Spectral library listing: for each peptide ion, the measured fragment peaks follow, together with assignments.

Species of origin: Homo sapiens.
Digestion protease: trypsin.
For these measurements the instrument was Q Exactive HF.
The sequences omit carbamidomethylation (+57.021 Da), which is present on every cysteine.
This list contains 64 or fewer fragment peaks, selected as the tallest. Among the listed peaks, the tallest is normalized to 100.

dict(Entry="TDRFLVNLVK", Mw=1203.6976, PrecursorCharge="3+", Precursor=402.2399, msms=[
    (633.335,100,"b5"),
    (86.097,81,"immonium L/I"),
    (473.309,62,"y4"),
    (303.174,56),
    (147.113,52,"y1"),
    (246.181,47,"y2"),
    (520.252,44,"b4"),
    (327.203,39,"internal LVN"),
    (120.081,38,"immonium F"),
    (228.134,38,"internal NL"),
    (129.102,37,"y1-H2O"),
    (605.341,36,"a5"),
    (572.376,29,"y5"),
    (200.139,26,"internal NL-CO"),
    (373.183,26,"b3"),
    (221.128,24),
    (130.086,22,"y1-NH3"),
    (214.119,19,"internal VN"),
    (84.081,19,"immonium K-NH3"),
    (233.165,19,"internal FL-CO"),
    (84.045,16),
    (436.231,15),
    (456.281,15,"y4-NH3"),
    (359.265,15,"y3"),
    (615.325,14,"b5-H2O"),
    (492.254,13,"a4"),
    (732.402,13,"b6"),
    (246.632,12),
    (502.240,11,"b4-H2O"),
    (745.396,10),
    (557.366,9),
    (130.065,8),
    (552.331,8,"y9^2"),
    (175.119,8),
    (541.334,8),
    (352.707,8),
    (244.165,8),
    (504.292,7),
    (87.056,7,"immonium N"),
    (185.165,7),
    (704.417,7),
    (294.169,7),
    (391.204,6),
    (261.159,6,"internal FL"),
    (846.437,6),
    (555.350,6,"y5-NH3"),
    (631.358,6),
    (858.485,6),
    (428.250,6),
    (532.288,6,"internal DRFL"),
    (228.170,5,"y2-H2O"),
    (957.546,5),
    (444.283,5),
    (357.253,5),
    (126.092,3),
    (309.191,3),
    (381.249,3),
    (616.319,3),
    (473.239,3),
    (587.331,3),
    (171.077,3),
    (220.131,3),
    (389.263,3),
    (214.945,3)
])
Estimated probability: 0.99

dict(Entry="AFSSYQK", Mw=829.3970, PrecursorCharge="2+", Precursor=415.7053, msms=[
    (120.081,100,"immonium F"),
    (191.118,90,"a2"),
    (173.128,77),
    (86.097,64),
    (201.123,44),
    (612.298,24,"y5"),
    (558.325,19),
    (219.113,19,"b2"),
    (129.102,17,"y1-H2O"),
    (72.081,15),
    (136.076,13,"immonium Y"),
    (629.359,13),
    (147.113,12,"y1"),
    (258.143,10,"y2-NH3"),
    (320.124,10,"internal SSY-H2O"),
    (84.081,9,"immonium K-NH3"),
    (70.066,9),
    (438.235,8,"y3"),
    (292.129,8,"internal YQ"),
    (341.182,7),
    (279.666,7),
    (130.086,7,"y1-NH3"),
    (275.172,7,"y2"),
    (525.265,6,"y4"),
    (412.217,6),
    (171.113,6),
    (355.161,6),
    (360.224,6),
    (110.071,6),
    (430.263,6),
    (461.273,5),
    (257.160,5,"y2-H2O"),
    (101.072,5,"immonium Q"),
    (716.353,4),
    (272.160,3),
    (289.188,3),
    (544.308,2),
    (240.134,2),
    (480.284,2),
    (381.215,2),
    (143.118,2),
    (218.152,2),
    (234.144,2),
    (207.112,2,"internal FS-CO"),
    (595.276,2,"y5-NH3"),
    (181.098,2),
    (284.160,2),
    (394.211,2),
    (483.251,2),
    (88.040,2),
    (275.206,2),
    (338.133,2,"internal SSY"),
    (62.570,2),
    (344.976,2),
    (175.072,2,"internal SS"),
    (270.144,1),
    (215.980,1),
    (235.106,1,"internal FS")
])
Estimated probability: 0.99

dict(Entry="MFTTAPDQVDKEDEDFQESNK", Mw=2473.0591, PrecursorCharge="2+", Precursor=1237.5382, msms=[
    (1922.836,100,"y16"),
    (961.917,58,"y16^2"),
    (752.357,42,"y6"),
    (1368.592,29,"y11"),
    (1229.029,28,"prec-NH3^2"),
    (997.432,27,"y17^2"),
    (1483.621,26,"y12"),
    (348.187,26,"y3"),
    (1924.793,22),
    (516.228,22),
    (1905.812,22,"y16-NH3"),
    (534.238,21,"b5-H2O"),
    (477.230,20,"y4"),
    (1722.722,20,"b15"),
    (996.425,20,"y8"),
    (463.202,19,"b4-H2O"),
    (1098.486,18,"y19^2"),
    (1111.453,17,"y9"),
    (1228.537,16,"prec-H2O^2"),
    (1710.753,15,"y14"),
    (251.121,15,"a2"),
    (1240.491,15,"y10"),
    (279.116,15,"b2"),
    (555.240,14,"internal PDQVD"),
    (552.249,14,"b5"),
    (1904.833,13,"y16-H2O"),
    (1047.957,12,"y18^2"),
    (867.389,12,"y7"),
    (1582.695,12,"y13"),
    (261.156,12,"y2"),
    (445.190,11),
    (1906.779,11),
    (1693.728,11,"y14-NH3"),
    (1171.474,11),
    (1478.661,10,"b13"),
    (1172.499,10),
    (403.198,10),
    (605.291,10,"y5"),
    (1223.015,10),
    (341.145,9,"internal PDQ"),
    (380.162,9,"b3"),
    (1223.497,8),
    (1575.666,8),
    (362.154,8,"b3-H2O"),
    (1993.878,8,"y17"),
    (953.403,8,"y16-NH3^2"),
    (1711.733,8),
    (185.092,8),
    (1363.618,7,"b12"),
    (524.250,7,"a5"),
    (2126.874,7,"b18"),
    (1106.476,7,"b10"),
    (421.209,7,"internal FTTA"),
    (256.128,7),
    (1583.678,7),
    (1997.857,7,"b17"),
    (440.215,6,"internal PDQV"),
    (1825.805,6),
    (588.258,6,"y5-NH3"),
    (1479.635,6),
    (1869.764,6,"b16"),
    (489.212,6),
    (952.900,6,"y16-H2O^2"),
    (1607.667,6,"b14")
])
Estimated probability: 0.99

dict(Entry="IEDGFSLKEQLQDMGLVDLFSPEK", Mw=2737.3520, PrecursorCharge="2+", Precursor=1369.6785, msms=[
    (204.086,100),
    (366.139,71),
    (373.208,58,"y3"),
    (460.239,41,"y4"),
    (274.091,36),
    (1235.634,34,"y11"),
    (1848.906,34,"y16"),
    (720.391,34,"y6"),
    (835.419,34,"y7"),
    (1361.176,28,"prec-NH3^2"),
    (1591.801,24,"y14"),
    (1104.589,24,"y10"),
    (1478.724,24,"y13"),
    (1350.658,23,"y12"),
    (1019.503,22,"b9"),
    (1131.588,21),
    (1849.881,21),
    (1976.998,20,"y17"),
    (1191.112,20,"y21^2"),
    (1503.731,20,"b13"),
    (1147.568,19,"b10"),
    (607.308,18,"y5"),
    (1361.658,17),
    (1260.651,16,"b11"),
    (2018.977,15,"b18"),
    (1719.858,15,"y15"),
    (934.482,13,"y8"),
    (1001.493,13,"b9-H2O"),
    (1360.703,12,"a12"),
    (2019.951,12),
    (1461.690,11,"y13-NH3"),
    (1702.816,10,"y15-NH3"),
    (1903.945,10,"b17"),
    (292.100,10),
    (244.165,10),
    (1388.705,10,"b12"),
    (1248.623,10,"y22^2"),
    (1542.281,9),
    (1634.772,9,"b14"),
    (2367.093,9),
    (2366.150,9,"b21"),
    (631.273,9,"b6-H2O"),
    (1804.875,9,"b16"),
    (2279.997,9),
    (227.102,8,"internal PE"),
    (1904.924,8),
    (890.454,8,"b8"),
    (762.364,8,"b7"),
    (2279.116,8,"b20"),
    (1048.560,7,"y9 iso1"),
    (1830.878,7,"y16-H2O"),
    (649.280,6,"b6"),
    (1330.670,6),
    (1089.055,6,"y19^2"),
    (988.998,6,"y17^2"),
    (2048.009,6),
    (1047.564,6,"y9"),
    (2177.098,6,"y19"),
    (1460.729,6),
    (1045.538,6,"y18^2"),
    (2348.149,5,"b21-H2O"),
    (734.365,5,"a7"),
    (1389.688,5),
    (197.044,5)
])
Estimated probability: 0.99

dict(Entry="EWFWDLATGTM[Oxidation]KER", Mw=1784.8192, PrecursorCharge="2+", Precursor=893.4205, msms=[
    (909.443,100,"y8"),
    (316.128,83,"b2"),
    (1137.558,82,"y10"),
    (838.404,73,"y7"),
    (1323.640,70,"y11"),
    (845.448,61,"y8-CH4SO"),
    (288.133,56,"a2"),
    (298.117,56,"b2-H2O"),
    (1073.563,55,"y10-CH4SO"),
    (1022.526,54,"y9"),
    (737.360,47,"y6"),
    (774.412,44,"y7-CH4SO"),
    (175.118,44,"y1"),
    (463.200,43,"b3"),
    (449.179,42,"internal FWD"),
    (138.055,41),
    (1259.643,39),
    (136.076,39),
    (884.406,35,"prec-H2O^2"),
    (958.530,34,"y9-CH4SO"),
    (1470.701,32,"y12"),
    (662.320,32,"y11^2"),
    (445.185,31,"b3-H2O"),
    (1260.625,28),
    (735.854,28,"y12^2"),
    (861.411,27,"prec-CH4SO^2"),
    (159.092,26,"immonium W"),
    (173.128,26),
    (204.087,24),
    (129.102,24),
    (953.484,23),
    (783.388,22),
    (157.061,21),
    (1024.542,21),
    (1074.543,21),
    (631.266,21,"b4-H2O"),
    (846.441,21),
    (703.854,20,"y12-CH4SO^2"),
    (877.381,17,"b6"),
    (130.065,12),
    (746.290,12,"b5-H2O"),
    (201.123,11),
    (1406.709,11,"y12-CH4SO"),
    (673.361,11,"y6-CH4SO"),
    (168.065,11),
    (334.152,11,"internal WF"),
    (952.430,10),
    (147.113,10),
    (852.410,9),
    (775.399,9),
    (366.139,8),
    (1139.546,8),
    (228.133,8),
    (306.159,8,"internal WF-CO"),
    (891.432,8,"y8-H2O"),
    (843.403,8),
    (270.122,8),
    (688.344,8),
    (304.160,7,"y2"),
    (265.119,7),
    (764.303,7,"b5"),
    (215.139,7),
    (875.393,7),
    (133.043,7)
])
Estimated probability: 0.99